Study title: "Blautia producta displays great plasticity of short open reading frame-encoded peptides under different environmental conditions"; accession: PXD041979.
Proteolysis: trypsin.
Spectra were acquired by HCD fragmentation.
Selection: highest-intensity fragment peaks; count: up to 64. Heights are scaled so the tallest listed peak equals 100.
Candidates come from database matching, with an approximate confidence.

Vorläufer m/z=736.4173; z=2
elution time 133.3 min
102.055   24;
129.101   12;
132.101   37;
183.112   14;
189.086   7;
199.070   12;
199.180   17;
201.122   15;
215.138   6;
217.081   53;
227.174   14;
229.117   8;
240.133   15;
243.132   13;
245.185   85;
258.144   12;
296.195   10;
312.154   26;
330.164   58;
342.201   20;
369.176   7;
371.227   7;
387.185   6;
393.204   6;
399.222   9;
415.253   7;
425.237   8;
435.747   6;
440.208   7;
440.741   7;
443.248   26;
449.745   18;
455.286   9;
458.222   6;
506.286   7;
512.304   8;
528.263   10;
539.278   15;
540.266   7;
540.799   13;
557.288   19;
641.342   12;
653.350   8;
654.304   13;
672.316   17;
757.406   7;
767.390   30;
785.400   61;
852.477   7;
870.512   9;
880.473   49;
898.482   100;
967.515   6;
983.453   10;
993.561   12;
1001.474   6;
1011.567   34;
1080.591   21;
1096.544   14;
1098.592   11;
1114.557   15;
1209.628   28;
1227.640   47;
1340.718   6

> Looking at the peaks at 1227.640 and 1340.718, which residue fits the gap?
Gap 113.078: leucine or isoleucine (L/I), residue mass 113.084.

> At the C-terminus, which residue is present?
Leucine or isoleucine, i.e. L/I.

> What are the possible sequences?
EKEAVDLIISELI (prob. 99%)

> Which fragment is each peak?
  132.101 y1+
  245.185 y2+
  258.144 b2+
  387.185 b3+
  458.222 b4+
  557.288 b5+
  672.316 b6+
  785.400 b7+
  393.204 b7++
  898.482 b8+
  449.745 b8++
  1011.567 b9+
  506.286 b9++
  1098.592 b10+
  1227.640 b11+
  1340.718 b12+
  227.174 y2-H2O+
  443.248 y4-H2O+
  240.133 b2-H2O+
  369.176 b3-H2O+
  440.208 b4-H2O+
  539.278 b5-H2O+
  540.266 b5-NH3+
  654.304 b6-H2O+
  767.390 b7-H2O+
  880.473 b8-H2O+
  440.741 b8-H2O++
  993.561 b9-H2O+
  1080.591 b10-H2O+
  540.799 b10-H2O++
  1209.628 b11-H2O+
  102.055 a1+
  757.406 a7+
  183.112 internal-IS-H2O
  189.086 internal-SE-CO
  199.070 internal-SE-H2O
  201.122 internal-IS
  215.138 internal-EL-CO
  217.081 internal-SE
  229.117 internal-DL
  243.132 internal-EL
  312.154 internal-ISE-H2O
  330.164 internal-ISE
  342.201 internal-DLI
  399.222 internal-AVDL
  455.286 internal-DLII

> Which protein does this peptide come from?
ATPase (GXM18_12065, A0ABX6J7V3), residues 90 to 102.

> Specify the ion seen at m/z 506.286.
That's b9++ at m/z 506.286, in other words the first 9 residues (EKEAVDLII), charge 2+.

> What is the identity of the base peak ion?
m/z: 898.482 | Ion: b8+ | Description: the first 8 residues (EKEAVDLI), charge 1+

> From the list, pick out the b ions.
b2, b3, b4, b5, b6, b7, b8, b9, b10, b11 and b12.